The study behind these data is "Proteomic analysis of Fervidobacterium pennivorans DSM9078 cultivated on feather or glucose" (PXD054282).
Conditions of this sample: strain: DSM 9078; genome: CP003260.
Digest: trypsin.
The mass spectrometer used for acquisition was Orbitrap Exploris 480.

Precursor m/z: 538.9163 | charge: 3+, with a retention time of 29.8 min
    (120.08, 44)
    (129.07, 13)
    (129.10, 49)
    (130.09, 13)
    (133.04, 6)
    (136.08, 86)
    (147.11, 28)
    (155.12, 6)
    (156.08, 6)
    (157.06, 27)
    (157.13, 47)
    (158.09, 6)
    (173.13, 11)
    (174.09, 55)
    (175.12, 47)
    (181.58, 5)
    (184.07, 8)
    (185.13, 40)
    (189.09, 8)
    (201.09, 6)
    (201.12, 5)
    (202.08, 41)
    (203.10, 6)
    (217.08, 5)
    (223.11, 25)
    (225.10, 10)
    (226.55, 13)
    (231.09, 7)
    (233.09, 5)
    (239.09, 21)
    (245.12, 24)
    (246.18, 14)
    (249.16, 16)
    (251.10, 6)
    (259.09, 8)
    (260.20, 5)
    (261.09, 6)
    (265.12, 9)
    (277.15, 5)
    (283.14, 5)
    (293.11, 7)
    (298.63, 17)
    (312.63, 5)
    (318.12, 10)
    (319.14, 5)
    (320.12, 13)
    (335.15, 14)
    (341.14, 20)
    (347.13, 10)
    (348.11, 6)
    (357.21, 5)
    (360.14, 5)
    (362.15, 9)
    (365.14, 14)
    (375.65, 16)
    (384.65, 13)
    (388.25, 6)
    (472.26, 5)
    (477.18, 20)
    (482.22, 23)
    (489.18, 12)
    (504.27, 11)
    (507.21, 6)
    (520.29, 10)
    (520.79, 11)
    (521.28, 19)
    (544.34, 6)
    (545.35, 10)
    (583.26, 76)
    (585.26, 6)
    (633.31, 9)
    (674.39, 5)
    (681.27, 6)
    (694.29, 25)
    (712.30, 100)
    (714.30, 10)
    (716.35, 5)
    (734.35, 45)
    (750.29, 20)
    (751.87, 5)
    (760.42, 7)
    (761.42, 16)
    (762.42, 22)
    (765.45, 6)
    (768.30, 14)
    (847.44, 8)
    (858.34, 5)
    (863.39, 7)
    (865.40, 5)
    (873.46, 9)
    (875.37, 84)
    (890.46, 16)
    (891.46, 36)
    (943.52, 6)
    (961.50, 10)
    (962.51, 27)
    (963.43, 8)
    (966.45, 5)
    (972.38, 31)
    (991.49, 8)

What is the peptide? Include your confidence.
HSHDFGSITEEEVK - 99%

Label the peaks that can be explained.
{"y1+ +K": 147.11, "y2+ +V": 246.18, "y4+ +EE": 504.27, "y5+ +E": 633.31, "y6+ +T": 734.35, "y7+ +I": 847.44, "y9+ +GS": 991.49, "b2+ +HS": 225.10, "b3++ +H": 181.58, "b4+ +D": 477.18, "b4++": 239.09, "b5++ +F": 312.63, "b6+ +G": 681.27, "b6++": 341.14, "b7+ +S": 768.30, "b7++": 384.65, "y1-H2O+": 129.10, "y1-NH3+": 130.09, "y3-H2O+": 357.21, "y6-H2O+": 716.35, "b7-H2O+": 750.29, "b7-H2O++": 375.65, "DFG internal": 320.12, "TEE internal": 360.14, "TEEE internal": 489.18, "imm(F)": 120.08}